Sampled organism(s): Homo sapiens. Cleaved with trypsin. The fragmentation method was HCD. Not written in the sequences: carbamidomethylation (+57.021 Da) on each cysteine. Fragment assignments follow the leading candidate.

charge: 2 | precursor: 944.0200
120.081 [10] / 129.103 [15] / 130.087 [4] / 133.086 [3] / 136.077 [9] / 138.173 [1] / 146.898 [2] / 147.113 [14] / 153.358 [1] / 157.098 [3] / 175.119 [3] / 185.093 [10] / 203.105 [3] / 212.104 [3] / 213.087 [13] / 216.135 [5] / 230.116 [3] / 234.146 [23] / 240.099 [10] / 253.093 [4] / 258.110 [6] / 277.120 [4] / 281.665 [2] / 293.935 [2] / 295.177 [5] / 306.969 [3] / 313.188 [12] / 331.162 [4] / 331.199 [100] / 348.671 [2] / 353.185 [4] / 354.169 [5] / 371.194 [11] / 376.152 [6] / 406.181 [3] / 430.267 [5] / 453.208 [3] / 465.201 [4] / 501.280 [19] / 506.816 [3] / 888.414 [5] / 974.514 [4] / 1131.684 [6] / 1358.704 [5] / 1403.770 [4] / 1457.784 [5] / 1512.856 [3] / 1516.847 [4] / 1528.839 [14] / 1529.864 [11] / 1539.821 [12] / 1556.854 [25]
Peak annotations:
m/z 120.081: Imm-F
m/z 129.103: y1-H2O
m/z 130.087: y1-NH3
m/z 147.113: y1
m/z 157.098: internal PS-CO
m/z 185.093: internal PS
m/z 216.135: y2-H2O
m/z 230.116: a2
m/z 234.146: y2
m/z 240.099: b2-H2O
m/z 258.110: b2
m/z 277.120: internal FE
m/z 313.188: y3-H2O
m/z 331.199: y3
m/z 353.185: b3-H2O
m/z 354.169: b3-NH3
m/z 371.194: b3
m/z 430.267: y4
m/z 1358.704: b12
m/z 1403.770: y13
m/z 1457.784: b13
m/z 1516.847: y14
m/z 1539.821: b14-NH3
m/z 1556.854: b14
Candidate: QEILSNAGLRFEVVPSK
P(correct): 0.99
Chemical formula: C84H139N23O26
Precursor mass error: -0.4 ppm
Explained intensity: 68%
Bonds covered: 8 of 16
Species: Homo sapiens
Measured neutral mass: 1886.025 Da